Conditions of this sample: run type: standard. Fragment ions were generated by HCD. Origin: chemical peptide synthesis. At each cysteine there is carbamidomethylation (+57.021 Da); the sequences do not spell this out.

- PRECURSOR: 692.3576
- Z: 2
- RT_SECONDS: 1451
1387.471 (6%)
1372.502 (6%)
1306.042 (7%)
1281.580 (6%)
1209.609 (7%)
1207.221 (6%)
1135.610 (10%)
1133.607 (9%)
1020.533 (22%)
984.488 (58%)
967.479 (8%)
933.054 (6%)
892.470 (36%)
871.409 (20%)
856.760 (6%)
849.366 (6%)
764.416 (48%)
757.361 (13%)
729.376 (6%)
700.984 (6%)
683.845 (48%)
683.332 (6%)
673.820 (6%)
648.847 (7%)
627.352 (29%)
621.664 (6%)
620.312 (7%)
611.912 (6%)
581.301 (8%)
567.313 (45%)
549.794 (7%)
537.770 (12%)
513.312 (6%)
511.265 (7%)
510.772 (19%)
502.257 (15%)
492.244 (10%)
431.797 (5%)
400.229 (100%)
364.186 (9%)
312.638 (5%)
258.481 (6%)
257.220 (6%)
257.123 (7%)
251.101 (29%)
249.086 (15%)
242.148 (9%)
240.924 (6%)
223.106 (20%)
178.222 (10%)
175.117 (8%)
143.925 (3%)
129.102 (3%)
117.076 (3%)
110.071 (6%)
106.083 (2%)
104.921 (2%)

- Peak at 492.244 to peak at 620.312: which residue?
  The distance between the peaks is 128.068, which fits the residue mass of glutamine (Q), 128.059.

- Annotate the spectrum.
  110.071 immonium H
175.117 y(1)
223.106 a(2)
242.148 int. LQ
251.101 b(2)
257.123 int. QQ
364.186 b(3)
400.229 y(3)
492.244 b(4)
502.257 y(8)-NH3²⁺
510.772 y(8)²⁺
513.312 y(4)
567.313 y(9)²⁺
620.312 b(5)
627.352 y(5)
648.847 y(10)²⁺
683.845 prec-NH3²⁺
757.361 b(6)
764.416 y(6)
871.409 b(7)
892.470 y(7)
967.479 b(8)-NH3
984.488 b(8)
1020.533 y(8)
1133.607 y(9)
1209.609 b(10)

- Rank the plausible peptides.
  1) SYLQQHNIPQR - 99%

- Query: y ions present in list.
  y1, y3, y4, y5, y6, y7, y8, y9 and y10.

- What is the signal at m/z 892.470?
  What appears at m/z 892.470 is y(7), namely the last 7 residues (QHNIPQR), charge 1+.

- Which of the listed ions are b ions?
  b2, b3, b4, b5, b6, b7, b8 and b10.